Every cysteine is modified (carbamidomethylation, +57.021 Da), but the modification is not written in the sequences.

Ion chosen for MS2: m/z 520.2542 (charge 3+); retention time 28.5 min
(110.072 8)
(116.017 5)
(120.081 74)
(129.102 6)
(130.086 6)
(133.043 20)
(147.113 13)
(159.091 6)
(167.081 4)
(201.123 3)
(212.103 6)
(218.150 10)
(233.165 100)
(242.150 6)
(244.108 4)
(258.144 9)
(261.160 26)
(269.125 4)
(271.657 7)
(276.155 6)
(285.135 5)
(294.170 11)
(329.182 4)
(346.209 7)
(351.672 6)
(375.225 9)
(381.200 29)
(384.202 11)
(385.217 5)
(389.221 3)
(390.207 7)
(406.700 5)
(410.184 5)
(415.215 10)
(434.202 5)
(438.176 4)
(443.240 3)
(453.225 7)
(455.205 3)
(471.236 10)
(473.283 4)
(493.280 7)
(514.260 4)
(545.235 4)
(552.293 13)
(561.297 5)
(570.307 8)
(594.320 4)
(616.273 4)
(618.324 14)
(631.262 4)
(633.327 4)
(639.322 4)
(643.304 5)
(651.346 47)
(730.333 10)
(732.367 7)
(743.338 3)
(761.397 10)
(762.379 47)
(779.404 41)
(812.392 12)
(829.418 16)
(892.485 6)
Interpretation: VFHSVCPNGWVEK
Estimated confidence: firm
Runners-up: none
PTMs: only the fixed ones | Matched intensity: 39% | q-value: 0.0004 | From protein: Cytochrome c oxidase subunit (PSYICH_LOCUS486, A0A9P0G7T2) | Organism: Psylliodes chrysocephalus
Peak annotations: 120.081 -> F immonium; 133.043 -> C(cam) immonium; 829.418 -> y7; 618.324 -> y5; 552.293 -> b5-H2O; 147.113 -> y1; 812.392 -> y7-NH3; 384.202 -> b3; 415.215 -> y7^2+; 730.333 -> b6; 471.236 -> b4; 258.144 -> y2-H2O; 375.225 -> y3; 110.072 -> H immonium; 570.307 -> b5; 732.367 -> y6; 453.225 -> b4-H2O; 129.102 -> y1-H2O; 130.086 -> y1-NH3; 159.091 -> W immonium; 276.155 -> y2; 406.700 -> y7-NH3^2+; 561.297 -> y4; 269.125 -> internal PNG; 443.240 -> a4; 455.205 -> internal PNGW
Probable second peptide in the scan: FLQGTFQAK [z=2] - 218.150 -> y2; 261.160 -> b2; 346.209 -> y3; 389.221 -> b3; 493.280 -> y4; 651.346 -> y6; 779.404 -> y7; 892.485 -> y8

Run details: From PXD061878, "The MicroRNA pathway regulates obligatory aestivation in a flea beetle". Material from Psylliodes chrysocephalus was analysed. Recorded for this sample: material: whole body, adult females (pool of 4). Digestion protease: trypsin. Acquired on Q Exactive with HCD.